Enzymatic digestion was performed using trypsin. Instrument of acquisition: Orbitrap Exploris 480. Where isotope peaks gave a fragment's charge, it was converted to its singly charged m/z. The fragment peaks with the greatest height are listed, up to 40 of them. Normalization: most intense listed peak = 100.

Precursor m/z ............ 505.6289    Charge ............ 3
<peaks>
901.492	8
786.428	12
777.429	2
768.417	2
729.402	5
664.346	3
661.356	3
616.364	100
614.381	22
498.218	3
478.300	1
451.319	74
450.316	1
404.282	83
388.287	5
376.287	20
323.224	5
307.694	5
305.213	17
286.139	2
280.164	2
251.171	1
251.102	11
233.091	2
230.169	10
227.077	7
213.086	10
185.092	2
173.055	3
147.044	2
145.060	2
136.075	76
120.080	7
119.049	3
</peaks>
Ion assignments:
y1+ +K[TMTpro]: 451.319
y2+ +Y: 614.381
y2++: 307.694
y3+ +D: 729.402
y4+ +G: 786.428
b1+ +[TMTpro]-V: 404.282
b3+ +PD: 616.364
b6+ +IGD: 901.492
y4-H2O+: 768.417
a1+: 376.287
int. GD-CO: 145.060
int. GD: 173.055
int. PD-CO: 185.092
int. PD: 213.086
int. DIG: 286.139
int. PDIGD: 498.218
imm. Y: 136.075
whole tag: 305.213
Peptide candidates:
1. [TMTpro]-VPDIGDYK[TMTpro] (high)
Mods: a TMTpro tag on the N-terminus and a TMTpro tag on K8; Calculated monoisotopic mass: 1513.8637 Da; Mass error: +0.7 ppm; Matched intensity: 87%; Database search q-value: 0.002; Precursor neutral mass: 1513.865 Da; Order not shown by the fragments: P2-D3